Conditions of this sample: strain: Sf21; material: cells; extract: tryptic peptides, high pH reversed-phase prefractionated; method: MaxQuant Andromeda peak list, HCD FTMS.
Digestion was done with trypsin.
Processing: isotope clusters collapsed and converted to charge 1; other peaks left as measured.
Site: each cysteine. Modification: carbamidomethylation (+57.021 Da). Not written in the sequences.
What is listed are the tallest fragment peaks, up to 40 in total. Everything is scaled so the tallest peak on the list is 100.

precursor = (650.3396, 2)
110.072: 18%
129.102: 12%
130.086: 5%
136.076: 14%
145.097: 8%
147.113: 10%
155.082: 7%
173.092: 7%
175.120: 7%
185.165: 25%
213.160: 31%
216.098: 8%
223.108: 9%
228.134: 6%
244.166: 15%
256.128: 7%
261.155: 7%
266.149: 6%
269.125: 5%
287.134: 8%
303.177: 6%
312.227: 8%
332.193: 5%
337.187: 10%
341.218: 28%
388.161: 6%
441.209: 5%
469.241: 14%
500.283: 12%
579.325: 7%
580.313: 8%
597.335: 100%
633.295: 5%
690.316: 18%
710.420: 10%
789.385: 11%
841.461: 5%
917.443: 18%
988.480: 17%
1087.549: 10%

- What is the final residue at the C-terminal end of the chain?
  K (lysine).

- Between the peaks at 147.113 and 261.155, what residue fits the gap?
  Difference 114.042, in line with asparagine (N) (residue mass 114.043).

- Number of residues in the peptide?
  14 residues in total.

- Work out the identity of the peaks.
  597.335 [y6], 500.283 [y5], 129.102 [y1-H2O], 710.420 [y7], 147.113 [y1], 337.187 [int. PPAA], 580.313 [y6-NH3], 216.098 [int. TGG], 287.134 [int. TGGA], 145.097 [a2], 155.082 [b2-H2O], 256.128 [b3-H2O], 173.092 [b2], 261.155 [y2], 266.149 [int. PPA], 130.086 [y1-NH3], 841.461 [y8], 332.193 [y3], 441.209 [b6-H2O]

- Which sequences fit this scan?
  1. ATTGGAMLPPAANK (secure, 99%)

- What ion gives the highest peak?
  At m/z 597.335: y6, corresponding to the last 6 residues (PPAANK), charge 1+.